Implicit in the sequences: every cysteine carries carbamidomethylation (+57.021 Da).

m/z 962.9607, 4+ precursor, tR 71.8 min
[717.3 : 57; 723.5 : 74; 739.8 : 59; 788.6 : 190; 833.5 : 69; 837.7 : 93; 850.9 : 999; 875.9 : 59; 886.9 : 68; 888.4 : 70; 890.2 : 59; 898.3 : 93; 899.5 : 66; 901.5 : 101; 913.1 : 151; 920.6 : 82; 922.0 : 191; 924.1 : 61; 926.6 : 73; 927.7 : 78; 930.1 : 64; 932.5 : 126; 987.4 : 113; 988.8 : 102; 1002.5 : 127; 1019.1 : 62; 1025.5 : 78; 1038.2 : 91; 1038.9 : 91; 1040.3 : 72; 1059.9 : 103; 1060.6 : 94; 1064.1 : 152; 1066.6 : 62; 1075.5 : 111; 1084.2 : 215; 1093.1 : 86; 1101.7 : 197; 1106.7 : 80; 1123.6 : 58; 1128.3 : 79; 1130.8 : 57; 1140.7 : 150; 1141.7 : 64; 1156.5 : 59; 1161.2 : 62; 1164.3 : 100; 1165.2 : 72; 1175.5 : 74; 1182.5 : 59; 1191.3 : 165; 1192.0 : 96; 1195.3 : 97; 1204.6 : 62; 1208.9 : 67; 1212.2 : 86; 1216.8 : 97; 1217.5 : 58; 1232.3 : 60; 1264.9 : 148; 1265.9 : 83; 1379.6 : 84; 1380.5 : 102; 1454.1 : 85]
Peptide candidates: {"SKEDLVSQGFTEFTIEDFHNTFM(ox)DLIEQVEKR": "secure, 98%"}
Chemical formula: C170H258N42O58S
Calculated monoisotopic mass: 3847.8251 Da
Intensity explained: 19%
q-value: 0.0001
Taxon: Bos taurus
Fragment annotation:
y17^2+	1084.2
y6	788.6
y19^2+	1191.3
y18^2+	1140.7
y20^2+	1264.9
y7	901.5
y27^3+	1093.1
y30^3+	1212.2
y22^2+	1379.6
b11-17	1175.5

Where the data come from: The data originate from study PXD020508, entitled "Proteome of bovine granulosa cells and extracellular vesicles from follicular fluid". The sample was taken from Bos taurus. The proteins were cleaved with trypsin. The spectra were recorded on LTQ Orbitrap Velos. Expect fragment mass errors of up to 0.5 m/z.